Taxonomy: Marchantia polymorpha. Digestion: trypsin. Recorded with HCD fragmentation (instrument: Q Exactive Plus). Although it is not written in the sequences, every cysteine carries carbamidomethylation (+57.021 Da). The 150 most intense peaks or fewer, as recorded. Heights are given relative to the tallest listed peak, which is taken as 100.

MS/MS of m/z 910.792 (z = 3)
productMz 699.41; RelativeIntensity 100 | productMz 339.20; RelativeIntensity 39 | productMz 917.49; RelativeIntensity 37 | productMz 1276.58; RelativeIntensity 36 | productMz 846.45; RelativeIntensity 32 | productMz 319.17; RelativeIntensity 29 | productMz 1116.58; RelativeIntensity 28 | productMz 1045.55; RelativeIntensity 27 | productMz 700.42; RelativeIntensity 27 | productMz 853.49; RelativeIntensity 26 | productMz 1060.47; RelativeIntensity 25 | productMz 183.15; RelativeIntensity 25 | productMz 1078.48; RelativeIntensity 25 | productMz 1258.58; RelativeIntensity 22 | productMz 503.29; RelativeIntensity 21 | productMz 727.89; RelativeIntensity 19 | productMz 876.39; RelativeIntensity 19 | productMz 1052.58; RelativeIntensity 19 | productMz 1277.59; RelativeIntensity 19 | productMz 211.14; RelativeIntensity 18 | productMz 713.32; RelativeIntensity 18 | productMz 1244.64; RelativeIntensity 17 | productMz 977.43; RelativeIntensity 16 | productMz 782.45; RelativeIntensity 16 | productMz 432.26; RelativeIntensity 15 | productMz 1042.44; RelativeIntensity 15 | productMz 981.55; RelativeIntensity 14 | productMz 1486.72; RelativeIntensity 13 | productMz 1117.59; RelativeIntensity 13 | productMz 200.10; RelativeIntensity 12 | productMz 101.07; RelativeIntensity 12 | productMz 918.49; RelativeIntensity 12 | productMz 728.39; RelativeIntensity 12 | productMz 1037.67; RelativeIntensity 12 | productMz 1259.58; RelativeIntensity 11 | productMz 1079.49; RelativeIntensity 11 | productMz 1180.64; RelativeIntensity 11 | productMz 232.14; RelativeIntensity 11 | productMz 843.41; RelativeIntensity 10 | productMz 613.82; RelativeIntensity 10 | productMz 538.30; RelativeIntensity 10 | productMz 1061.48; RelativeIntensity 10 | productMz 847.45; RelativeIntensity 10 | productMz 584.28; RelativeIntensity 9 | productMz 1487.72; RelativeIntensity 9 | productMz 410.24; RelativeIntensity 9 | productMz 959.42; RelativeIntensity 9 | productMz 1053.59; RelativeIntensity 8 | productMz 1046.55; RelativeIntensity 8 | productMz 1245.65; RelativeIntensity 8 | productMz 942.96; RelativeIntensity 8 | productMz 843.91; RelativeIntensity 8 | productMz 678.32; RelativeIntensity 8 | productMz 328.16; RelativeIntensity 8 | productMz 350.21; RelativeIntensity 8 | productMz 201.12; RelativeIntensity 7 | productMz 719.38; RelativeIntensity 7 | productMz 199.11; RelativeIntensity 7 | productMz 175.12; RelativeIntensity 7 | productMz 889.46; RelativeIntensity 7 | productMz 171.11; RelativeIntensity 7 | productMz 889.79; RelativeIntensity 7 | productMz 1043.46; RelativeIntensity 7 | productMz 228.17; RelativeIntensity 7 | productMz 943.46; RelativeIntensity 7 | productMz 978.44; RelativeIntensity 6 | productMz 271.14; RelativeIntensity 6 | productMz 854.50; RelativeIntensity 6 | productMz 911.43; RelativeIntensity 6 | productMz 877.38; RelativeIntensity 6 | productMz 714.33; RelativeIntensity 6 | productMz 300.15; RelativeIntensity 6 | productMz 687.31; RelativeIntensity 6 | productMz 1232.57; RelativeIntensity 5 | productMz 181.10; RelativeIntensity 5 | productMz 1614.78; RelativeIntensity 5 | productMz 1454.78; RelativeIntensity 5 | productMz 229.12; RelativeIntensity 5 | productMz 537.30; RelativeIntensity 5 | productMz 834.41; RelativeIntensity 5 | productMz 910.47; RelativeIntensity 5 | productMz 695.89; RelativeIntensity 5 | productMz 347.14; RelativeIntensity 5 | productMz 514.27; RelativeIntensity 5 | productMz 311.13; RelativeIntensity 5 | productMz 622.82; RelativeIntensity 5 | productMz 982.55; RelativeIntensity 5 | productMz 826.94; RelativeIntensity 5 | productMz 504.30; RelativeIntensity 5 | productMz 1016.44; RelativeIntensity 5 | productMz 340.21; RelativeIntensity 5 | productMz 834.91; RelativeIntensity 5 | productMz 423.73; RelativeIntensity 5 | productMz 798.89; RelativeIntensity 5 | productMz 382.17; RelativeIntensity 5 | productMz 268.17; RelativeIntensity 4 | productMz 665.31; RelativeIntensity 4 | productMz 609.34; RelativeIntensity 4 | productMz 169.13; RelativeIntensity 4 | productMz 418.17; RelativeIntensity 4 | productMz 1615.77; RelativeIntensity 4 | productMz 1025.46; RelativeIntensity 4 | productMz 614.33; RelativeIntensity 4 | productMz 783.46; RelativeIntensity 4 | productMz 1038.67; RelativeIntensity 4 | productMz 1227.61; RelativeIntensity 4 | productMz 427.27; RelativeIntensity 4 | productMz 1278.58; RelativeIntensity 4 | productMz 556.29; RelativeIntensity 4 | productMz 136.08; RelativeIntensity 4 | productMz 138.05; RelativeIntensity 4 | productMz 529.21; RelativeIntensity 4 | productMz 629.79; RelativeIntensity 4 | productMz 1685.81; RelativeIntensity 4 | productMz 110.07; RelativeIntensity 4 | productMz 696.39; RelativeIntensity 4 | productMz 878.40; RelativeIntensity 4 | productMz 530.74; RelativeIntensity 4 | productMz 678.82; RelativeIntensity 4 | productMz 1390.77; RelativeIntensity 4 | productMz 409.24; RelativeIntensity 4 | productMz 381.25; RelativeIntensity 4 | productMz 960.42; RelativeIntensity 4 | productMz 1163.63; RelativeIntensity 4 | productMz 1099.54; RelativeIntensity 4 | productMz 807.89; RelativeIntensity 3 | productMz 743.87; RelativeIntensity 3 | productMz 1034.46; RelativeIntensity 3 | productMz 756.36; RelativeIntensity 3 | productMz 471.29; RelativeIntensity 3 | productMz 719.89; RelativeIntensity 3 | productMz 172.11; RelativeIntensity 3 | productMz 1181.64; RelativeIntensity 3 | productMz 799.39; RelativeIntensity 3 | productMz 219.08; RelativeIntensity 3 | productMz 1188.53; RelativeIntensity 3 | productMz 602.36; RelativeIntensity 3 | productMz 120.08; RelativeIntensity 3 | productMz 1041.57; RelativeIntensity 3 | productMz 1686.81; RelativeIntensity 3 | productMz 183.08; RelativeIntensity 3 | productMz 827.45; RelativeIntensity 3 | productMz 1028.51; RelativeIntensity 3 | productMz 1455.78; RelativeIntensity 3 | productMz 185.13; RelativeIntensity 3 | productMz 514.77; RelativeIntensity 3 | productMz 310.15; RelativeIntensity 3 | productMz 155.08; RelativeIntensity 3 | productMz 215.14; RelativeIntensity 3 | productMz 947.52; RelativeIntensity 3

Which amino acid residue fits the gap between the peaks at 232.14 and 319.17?
The gap equals 87.03 and corresponds to serine (S), which has a residue mass of 87.03.

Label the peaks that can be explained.
- Imm-Q, 101.07
- Imm-H, 110.07
- Imm-F, 120.08
- Imm-Y, 136.08
- int VA, 171.11
- int QA-CO, 172.11
- y1, 175.12
- int TP-H2O, 181.10
- int PI-CO, 183.15
- int IA, 185.13
- int TP, 199.11
- int QA, 200.10
- a2, 201.12
- int PI, 211.14
- int AM(ox), 219.08
- b2, 229.12
- y2, 232.14
- int PVA, 268.17
- int AQA, 271.14
- b3, 300.15
- y3, 319.17
- int QAQ, 328.16
- int PIQ, 339.20
- int PIQ iso1, 340.21
- int QAM(ox), 347.14
- y7^2, 350.21
- int PVAL, 381.25
- int PTPI, 409.24
- int PIQA, 410.24
- int AQAM(ox), 418.17
- y8^2, 423.73
- y4, 432.26
- y5, 503.29
- y5 iso1, 504.30
- y10-H2O^2, 514.27
- y10-H2O^2 iso1, 514.77
- b9-H2O^2, 530.74
- int PTPIQ, 537.30
- int PIQAQ, 538.30
- a5, 556.29
- b5, 584.28
- y6, 602.36
- int PIQAQA, 609.34
- y12-H2O^2, 613.82
- y12^2, 622.82
- b11-H2O^2, 629.79
- b12-H2O^2, 678.32
- b12-H2O^2 iso1, 678.82
- y14-CH4SO^2, 695.89
- y14-CH4SO^2 iso1, 696.39
- y7, 699.41
- y7 iso1, 700.42
- b6, 713.32
- b6 iso1, 714.33
- y14-NH3^2, 719.38
- y14-NH3^2 iso1, 719.89
- y14^2, 727.89
- y14^2 iso1, 728.39
- y8-CH4SO, 782.45
- y8-CH4SO iso1, 783.46
- b14-H2O^2, 798.89
- b14-H2O^2 iso1, 799.39
- b14^2, 807.89
- y16^2, 826.94
- y16^2 iso1, 827.45
- b15-H2O^2, 834.41
- b15-H2O^2 iso1, 834.91
- b15^2, 843.41
- b15^2 iso1, 843.91
- y8, 846.45
- y8 iso1, 847.45
- y9-CH4SO, 853.49
- y9-CH4SO iso1, 854.50
- b7, 876.39
- b7 iso1, 877.38
- prec-CH4SO^3, 889.46
- prec-CH4SO^3 iso1, 889.79
- y9, 917.49
- y9 iso1, 918.49
- b17^2, 942.96
- b17^2 iso1, 943.46
- b8-H2O, 959.42
- b8-H2O iso1, 960.42
- b8, 977.43
- b8 iso1, 978.44
- y10-CH4SO, 981.55
- y10-CH4SO iso1, 982.55
- y10-NH3, 1028.51
- y10, 1045.55
- y10 iso1, 1046.55
- y11-CH4SO, 1052.58
- y11-CH4SO iso1, 1053.59
- b9-H2O, 1060.47
- b9-H2O iso1, 1061.48
- b9, 1078.48
- b9 iso1, 1079.49
- y11, 1116.58
- y11 iso1, 1117.59
- y12-CH4SO, 1180.64
- y12-CH4SO iso1, 1181.64
- y12-NH3, 1227.61
- y12, 1244.64
- y12 iso1, 1245.65
- b11-H2O, 1258.58
- b11-H2O iso1, 1259.58
- b11, 1276.58
- b11 iso1, 1277.59
- b11 iso2, 1278.58
- y14-CH4SO, 1390.77
- y14, 1454.78
- y14 iso1, 1455.78
- b13, 1486.72
- b13 iso1, 1487.72
- b14, 1614.78
- b15, 1685.81
- b15 iso1, 1686.81

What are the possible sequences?
DIAFHEYTTPTPIQAQAM(ox)PVALSGR
Assignment confidence: firm